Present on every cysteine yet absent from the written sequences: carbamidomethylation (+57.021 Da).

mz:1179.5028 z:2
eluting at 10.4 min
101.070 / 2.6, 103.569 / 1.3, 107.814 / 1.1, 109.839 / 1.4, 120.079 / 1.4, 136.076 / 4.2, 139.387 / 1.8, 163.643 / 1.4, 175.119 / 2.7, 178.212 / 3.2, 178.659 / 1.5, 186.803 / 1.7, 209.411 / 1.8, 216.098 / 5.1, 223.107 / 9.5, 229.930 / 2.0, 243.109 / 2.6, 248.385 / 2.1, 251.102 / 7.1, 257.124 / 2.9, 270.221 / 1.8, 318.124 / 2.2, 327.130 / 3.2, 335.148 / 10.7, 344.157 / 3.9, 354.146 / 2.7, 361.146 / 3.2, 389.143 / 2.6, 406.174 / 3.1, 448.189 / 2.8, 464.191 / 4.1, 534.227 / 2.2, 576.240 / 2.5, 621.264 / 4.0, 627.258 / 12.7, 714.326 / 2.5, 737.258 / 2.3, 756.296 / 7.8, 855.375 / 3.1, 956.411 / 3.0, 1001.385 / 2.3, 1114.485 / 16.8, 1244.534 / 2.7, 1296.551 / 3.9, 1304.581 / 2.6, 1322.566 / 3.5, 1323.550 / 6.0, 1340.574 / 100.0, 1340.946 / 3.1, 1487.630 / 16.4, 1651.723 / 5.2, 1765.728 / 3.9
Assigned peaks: y_1 (175.119) | y_2 (335.148) | y_3 (464.191) | y_4 (627.258) | y_5 (756.296) | y_6 (855.375) | y_7 (956.411) | y_9 (1114.485) | y_11 (1340.574) | y_12 (1487.630) | b_2 (251.102) | b_10 (1244.534) | y_2-17 (318.124) | y_11-18 (1322.566) | y_11-17 (1323.550) | b_4-18 (448.189) | b_5-18 (576.240) | b_8-17 (1001.385) | a_2 (223.107) | int SQ (216.098) | int QN (243.109) | int QQ (257.124) | int SQQ (344.157) | int QNY (406.174) | int QQNY (534.227) | imm(Q) (101.070) | imm(F) (120.079) | imm(Y) (136.076)
Leading candidate: SYSQQNYFPEGTTVEYECR [0.99]
Modified residues: only the fixed ones
Molecular formula: C102H144N26O37S
Backbone bonds with an ion: 11 of 18
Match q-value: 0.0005
Precursor neutral mass: 2356.991 Da
Order not shown by the fragments: S1-Y2, S3-Y7, P9-E10, G11-T12

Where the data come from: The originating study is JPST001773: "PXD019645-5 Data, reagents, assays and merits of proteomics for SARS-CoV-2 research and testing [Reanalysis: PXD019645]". Proteins were proteolysed with trypsin. Acquisition was done on Orbitrap Fusion Lumos.